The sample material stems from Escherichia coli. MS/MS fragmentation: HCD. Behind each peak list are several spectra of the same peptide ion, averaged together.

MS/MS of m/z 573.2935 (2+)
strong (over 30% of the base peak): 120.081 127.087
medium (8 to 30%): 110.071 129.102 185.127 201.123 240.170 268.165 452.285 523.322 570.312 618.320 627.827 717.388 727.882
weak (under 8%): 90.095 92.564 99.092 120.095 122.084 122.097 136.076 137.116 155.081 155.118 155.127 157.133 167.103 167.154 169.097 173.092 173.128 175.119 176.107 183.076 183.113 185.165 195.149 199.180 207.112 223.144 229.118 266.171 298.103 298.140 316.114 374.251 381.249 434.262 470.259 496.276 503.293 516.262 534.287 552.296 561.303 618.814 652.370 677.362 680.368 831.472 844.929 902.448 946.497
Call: EADLVDEAKR (high)
Mods: none
Monoisotopic mass: 1144.5724 Da
Share of listed intensity explained: 10%
Protein: Phosphoglycerate kinase (pgk, P0A799)
Location: 235-244
Species: Escherichia coli
Annotated peaks: y1 at 175.119; y3 at 374.251; y4 at 503.293; y5 at 618.320; y6 at 717.388; b3 at 316.114; b2-H2O at 183.076; b3-H2O at 298.103; a2 at 173.092